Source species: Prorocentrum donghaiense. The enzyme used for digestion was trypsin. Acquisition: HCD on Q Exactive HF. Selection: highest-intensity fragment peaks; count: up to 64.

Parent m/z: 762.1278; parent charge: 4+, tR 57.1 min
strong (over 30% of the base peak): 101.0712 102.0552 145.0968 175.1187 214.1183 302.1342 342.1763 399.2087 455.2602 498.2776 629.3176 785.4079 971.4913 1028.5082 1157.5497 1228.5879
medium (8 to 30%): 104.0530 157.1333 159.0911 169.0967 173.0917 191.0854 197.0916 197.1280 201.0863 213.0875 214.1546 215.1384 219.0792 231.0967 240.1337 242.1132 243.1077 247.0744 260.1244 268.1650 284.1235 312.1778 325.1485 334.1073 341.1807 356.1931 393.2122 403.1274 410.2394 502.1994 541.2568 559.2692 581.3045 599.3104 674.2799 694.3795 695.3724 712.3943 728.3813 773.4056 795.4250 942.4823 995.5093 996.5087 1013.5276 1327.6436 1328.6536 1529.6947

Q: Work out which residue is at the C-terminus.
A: That is arginine (R).

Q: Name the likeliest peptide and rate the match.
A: {"VNQIGSITEAITASMDSVAEGWGVMVSHR": "99%"}

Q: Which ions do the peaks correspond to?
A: imm Q at 101.0712, imm E at 102.0552, imm M at 104.0530, internal TA-CO at 145.0968, imm W at 159.0911, internal TA at 173.0917, y1 at 175.1187, internal SM-CO at 191.0854, b2-NH3 at 197.0916, internal IT-H2O at 197.1280, internal EA at 201.0863, internal TE-H2O at 213.0875, b2 at 214.1183, internal IT at 215.1384, internal SM at 219.0792, internal TE at 231.0967, internal TAS-H2O at 242.1132, internal NQ at 243.1077, internal MD at 247.0744, internal TAS at 260.1244, internal TEA-H2O at 284.1235, internal TEA at 302.1342, y2 at 312.1778, b3-NH3 at 325.1485, internal SMD at 334.1073, b3 at 342.1763, internal NQI at 356.1931, y3 at 399.2087, b4 at 455.2602, y4 at 498.2776, b6-H2O at 581.3045, b6 at 599.3104, y5 at 629.3176, b7-NH3 at 695.3724, b7 at 712.3943, y6 at 728.3813, y7 at 785.4079, b9 at 942.4823, y8 at 971.4913, b10-H2O at 995.5093, b10-H2O iso1 at 996.5087, b10 at 1013.5276, y9 at 1028.5082, y10 at 1157.5497, y11 at 1228.5879, y12 at 1327.6436, y12 iso1 at 1328.6536

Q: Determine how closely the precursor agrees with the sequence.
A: Theoretical m/z = 762.1247, thus error = +4.1 ppm.

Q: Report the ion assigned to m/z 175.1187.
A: m/z 175.1187 is y1: the last residue (R), charge 1+.

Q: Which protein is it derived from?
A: phosphopyruvate hydratase (PCOR1329_LOCUS25893, A0ABN9S2A9, Prorocentrum cordatum), residues 297 to 325.